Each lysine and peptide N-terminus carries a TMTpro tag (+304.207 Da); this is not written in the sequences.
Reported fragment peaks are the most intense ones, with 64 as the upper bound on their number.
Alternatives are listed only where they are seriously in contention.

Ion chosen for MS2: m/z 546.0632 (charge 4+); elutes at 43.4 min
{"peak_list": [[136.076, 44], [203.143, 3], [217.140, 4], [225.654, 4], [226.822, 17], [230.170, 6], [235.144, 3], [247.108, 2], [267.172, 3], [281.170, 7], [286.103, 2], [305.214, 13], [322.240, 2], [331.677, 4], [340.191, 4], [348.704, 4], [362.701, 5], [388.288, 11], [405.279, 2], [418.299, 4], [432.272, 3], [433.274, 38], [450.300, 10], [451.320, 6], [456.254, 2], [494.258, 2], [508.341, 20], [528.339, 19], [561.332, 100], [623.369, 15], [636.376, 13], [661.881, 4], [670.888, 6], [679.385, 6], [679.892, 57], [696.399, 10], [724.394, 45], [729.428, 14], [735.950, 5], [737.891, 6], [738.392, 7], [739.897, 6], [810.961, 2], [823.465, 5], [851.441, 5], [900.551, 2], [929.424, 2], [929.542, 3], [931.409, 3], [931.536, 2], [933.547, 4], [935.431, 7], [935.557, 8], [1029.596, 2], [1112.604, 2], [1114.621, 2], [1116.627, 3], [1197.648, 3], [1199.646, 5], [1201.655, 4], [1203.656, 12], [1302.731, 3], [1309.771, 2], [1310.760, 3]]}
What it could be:
* QQYVSSEKDGK - 99%
Molecular formula: C77[13C]21H160N18[15N]6O30
Calculated mass: 2180.2259 Da
Mass error: -1.0 ppm
Matched intensity: 66%
Annotation: 136.08 [imm Y] | 305.21 [cleaved tag] | 405.28 [a1] | 433.27 [b1] | 451.32 [y1] | 508.34 [y2] | 528.34 [y4(2+)] | 561.33 [b2] | 623.37 [y3] | 636.38 [y6(2+)] | 670.89 [y7-H2O(2+)] | 679.89 [y7(2+)] | 696.40 [a3] | 724.39 [b3] | 729.43 [y8(2+)] | 810.96 [y9(2+)] | 823.47 [b4]

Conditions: The protease used was trypsin. Spectrometer: Orbitrap Fusion Lumos.